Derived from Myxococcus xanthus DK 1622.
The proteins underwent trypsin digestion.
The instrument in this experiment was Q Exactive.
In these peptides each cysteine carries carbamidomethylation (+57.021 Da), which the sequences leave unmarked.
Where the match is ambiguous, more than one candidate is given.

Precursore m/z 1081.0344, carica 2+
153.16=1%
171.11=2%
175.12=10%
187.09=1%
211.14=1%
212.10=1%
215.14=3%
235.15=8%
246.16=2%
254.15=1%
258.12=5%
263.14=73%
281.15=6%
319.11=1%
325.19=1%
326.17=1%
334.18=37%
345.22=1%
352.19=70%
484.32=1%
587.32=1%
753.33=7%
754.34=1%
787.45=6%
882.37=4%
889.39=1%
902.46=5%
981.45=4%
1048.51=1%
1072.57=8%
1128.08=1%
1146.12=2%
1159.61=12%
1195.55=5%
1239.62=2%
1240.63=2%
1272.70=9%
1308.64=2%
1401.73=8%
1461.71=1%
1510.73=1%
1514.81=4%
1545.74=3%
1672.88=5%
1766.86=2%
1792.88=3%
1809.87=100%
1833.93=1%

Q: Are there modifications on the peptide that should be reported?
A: Negative.

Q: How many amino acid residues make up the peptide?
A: A total of 20 residues.

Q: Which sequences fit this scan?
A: AWACGTLELSGLDSLNQVAR
Estimated confidence: 0.98
Other candidates: n/a

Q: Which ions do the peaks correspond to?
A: 175.12: y1 | 246.16: y2 | 258.12: b2 | 345.22: y3 | 587.32: y5 | 787.45: y7 | 889.39: b8 | 902.46: y8 | 1072.57: y10 | 1159.61: y11 | 1272.70: y12 | 1401.73: y13 | 1514.81: y14 | 1672.88: y16

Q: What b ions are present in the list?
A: b2 and b8.

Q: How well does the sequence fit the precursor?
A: The computed m/z is 1081.0390; the error is therefore -4.2 ppm.